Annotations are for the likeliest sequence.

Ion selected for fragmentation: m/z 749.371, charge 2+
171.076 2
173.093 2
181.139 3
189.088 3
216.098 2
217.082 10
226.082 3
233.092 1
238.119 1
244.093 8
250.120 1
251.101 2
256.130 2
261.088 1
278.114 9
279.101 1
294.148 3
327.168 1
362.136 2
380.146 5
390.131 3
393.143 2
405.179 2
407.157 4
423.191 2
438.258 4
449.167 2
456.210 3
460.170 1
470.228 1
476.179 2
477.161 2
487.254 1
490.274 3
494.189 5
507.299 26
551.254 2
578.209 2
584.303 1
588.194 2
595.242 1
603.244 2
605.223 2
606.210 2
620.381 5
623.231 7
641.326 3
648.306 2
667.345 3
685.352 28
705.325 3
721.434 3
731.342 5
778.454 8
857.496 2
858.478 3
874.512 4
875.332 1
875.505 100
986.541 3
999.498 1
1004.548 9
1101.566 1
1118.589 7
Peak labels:
181.139 → y1
189.088 → a2
216.098 → int NE-CO
217.082 → b2
226.082 → int NE-H2O
238.119 → int PGT-H2O
244.093 → int NE
250.120 → int YN-CO
256.130 → int PGT
278.114 → int YN
327.168 → int PSAA
362.136 → b3-H2O
380.146 → b3
393.143 → int DYN
407.157 → int YNE
438.258 → y9²⁺
476.179 → b4-H2O
477.161 → b4-NH3
490.274 → y5-NH3
494.189 → b4
507.299 → y5
605.223 → b5-H2O
606.210 → b5-NH3
620.381 → y6
623.231 → b5
641.326 → y12²⁺
721.434 → y7
778.454 → y8
857.496 → y9-H2O
858.478 → y9-NH3
875.505 → y9
986.541 → y10-H2O
1004.548 → y10
1101.566 → y11-NH3
1118.589 → y11
Best hit: TDYNEPGTIPSAAR(+6.02) (confidence 99%)
Modifications: a heavy SILAC label on R14 | Chemical formula: C57[13C]6H98N18O24 | Share of listed intensity explained: 75% | Cleavages seen: 9 of 13 | Protein: Msx2-interacting protein (SPEN, Q96T58) | Residues the ladder does not order: T1-D2, P10-A13

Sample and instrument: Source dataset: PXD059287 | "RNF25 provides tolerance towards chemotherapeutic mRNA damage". Sample species: Homo sapiens. Experimental condition: strain: HAP1; material: cells; dose: 5 µM; time: 4 hours; extract: diGly (ubiquitin remnant) peptide enrichment. The proteins had been digested by trypsin. Spectra were recorded on Q Exactive Plus using HCD fragmentation.